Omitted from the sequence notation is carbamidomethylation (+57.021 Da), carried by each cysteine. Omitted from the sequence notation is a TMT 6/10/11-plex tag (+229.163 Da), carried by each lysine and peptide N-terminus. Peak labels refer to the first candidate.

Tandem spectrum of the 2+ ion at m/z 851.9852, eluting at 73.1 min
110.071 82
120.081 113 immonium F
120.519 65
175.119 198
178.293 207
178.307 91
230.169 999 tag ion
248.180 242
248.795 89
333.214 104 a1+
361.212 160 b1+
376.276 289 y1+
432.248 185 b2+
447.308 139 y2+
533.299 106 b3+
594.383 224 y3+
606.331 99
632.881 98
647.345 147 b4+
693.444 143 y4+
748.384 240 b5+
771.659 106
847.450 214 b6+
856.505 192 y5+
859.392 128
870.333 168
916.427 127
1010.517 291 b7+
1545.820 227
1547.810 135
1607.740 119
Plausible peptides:
#1 MATNTVYVFAK (prob. 99%)
PTMs: only the fixed ones
Theoretical neutral mass: 1701.9530 Da
Precursor error: +1.7 ppm
Explained intensity: 62%
Bond coverage: 10 of 10
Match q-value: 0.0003
Stretches of unproven order: none

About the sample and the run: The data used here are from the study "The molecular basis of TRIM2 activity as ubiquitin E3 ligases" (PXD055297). Species listed for the study: Homo sapiens and Mus musculus. The sample: method: TMT isobaric labelling, high pH reversed-phase fractionation, nanoLC-MS/MS DDA; fraction: fraction 7. The protein sample was treated with trypsin for digestion. MS2 fragmentation method: HCD.